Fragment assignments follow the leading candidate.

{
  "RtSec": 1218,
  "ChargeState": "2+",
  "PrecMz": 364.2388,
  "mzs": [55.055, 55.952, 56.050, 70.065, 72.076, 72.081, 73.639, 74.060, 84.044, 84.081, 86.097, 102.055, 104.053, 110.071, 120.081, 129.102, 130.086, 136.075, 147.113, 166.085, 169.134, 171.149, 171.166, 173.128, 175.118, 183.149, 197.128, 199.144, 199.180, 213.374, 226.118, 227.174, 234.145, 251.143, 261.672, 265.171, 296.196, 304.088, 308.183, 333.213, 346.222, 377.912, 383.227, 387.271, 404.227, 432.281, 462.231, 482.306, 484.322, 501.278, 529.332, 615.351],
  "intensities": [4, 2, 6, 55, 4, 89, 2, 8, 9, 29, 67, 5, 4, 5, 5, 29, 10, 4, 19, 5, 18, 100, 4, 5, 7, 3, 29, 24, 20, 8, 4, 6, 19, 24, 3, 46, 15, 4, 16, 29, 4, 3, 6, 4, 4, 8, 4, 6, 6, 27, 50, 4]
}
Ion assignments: a2+ = 171.149, imm V = 72.081, imm P = 70.065, y5+ = 529.332, y5++ = 265.171, y3+ = 333.213, int(VP) = 197.128, imm K-NH3 = 84.081, y1-H2O+ = 129.102, b2+ = 199.144, y1+ = 147.113, y2+ = 234.145, int(VP-CO) = 169.134, b3+ = 296.196, y1-NH3+ = 130.086, y4+ = 432.281, int(PVVS) = 383.227
Candidate: VVPVVSK [99%]
Calculated mass: 726.4640 Da
Mass error: -1.3 ppm
Matched intensity: 66%
Bonds covered: 5 of 6
Order not fixed by the main ion series: none

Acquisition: Sample source (organism): Maribacter sp. MAR_2009_72. The sample: strain: MAR_2009_72 (DSM 29384); material: cells; medium: HaHa_100V with 0.3 g/L casamino acids; treatment: galactose; dose: 2 g/L; time: harvest at OD600 0.25. Cleaved with trypsin. Fragmentation: HCD; instrument: Q Exactive HF.